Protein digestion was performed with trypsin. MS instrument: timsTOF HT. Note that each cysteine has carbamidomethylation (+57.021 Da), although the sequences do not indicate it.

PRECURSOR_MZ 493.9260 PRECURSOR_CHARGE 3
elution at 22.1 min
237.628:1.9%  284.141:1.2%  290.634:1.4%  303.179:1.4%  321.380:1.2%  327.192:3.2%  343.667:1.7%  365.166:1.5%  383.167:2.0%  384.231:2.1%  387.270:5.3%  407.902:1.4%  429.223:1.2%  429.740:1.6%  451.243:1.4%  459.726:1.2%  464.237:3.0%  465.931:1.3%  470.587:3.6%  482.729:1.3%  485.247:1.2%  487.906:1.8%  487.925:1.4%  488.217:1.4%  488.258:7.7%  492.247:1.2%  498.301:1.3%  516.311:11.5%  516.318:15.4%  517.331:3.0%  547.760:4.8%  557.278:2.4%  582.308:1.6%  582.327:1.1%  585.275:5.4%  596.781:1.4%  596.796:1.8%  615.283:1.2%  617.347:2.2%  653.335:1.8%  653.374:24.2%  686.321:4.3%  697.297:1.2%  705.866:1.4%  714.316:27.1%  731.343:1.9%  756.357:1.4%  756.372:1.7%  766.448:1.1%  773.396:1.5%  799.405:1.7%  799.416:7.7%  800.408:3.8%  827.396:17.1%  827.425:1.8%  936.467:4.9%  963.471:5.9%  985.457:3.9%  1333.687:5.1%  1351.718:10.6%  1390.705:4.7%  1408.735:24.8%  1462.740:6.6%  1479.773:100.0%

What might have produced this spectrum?
1. AGGDRQEIHEVIR [0.99]

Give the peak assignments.
1479.773 -> prec | 714.316 -> b(7) | 1408.735 -> y(12) | 653.374 -> y(5) | 827.396 -> b(8) | 516.311 -> y(4) | 1351.718 -> y(11) | 488.258 -> prec-NH3+++ | 585.275 -> b(6) | 387.270 -> y(3) | 1333.687 -> y(11)-H2O | 1390.705 -> y(12)-H2O | 686.321 -> a(7) | 327.192 -> y(5)++ | 557.278 -> a(6) | 653.335 -> b(12)++ | 596.796 -> b(11)++ | 799.405 -> a(8) | 451.243 -> y(11)+++ | 487.925 -> prec-H2O+++ | 482.729 -> b(9)++ | 498.301 -> y(4)-H2O | 697.297 -> b(7)-NH3 | 284.141 -> b(6)-H2O++ | 766.448 -> y(6)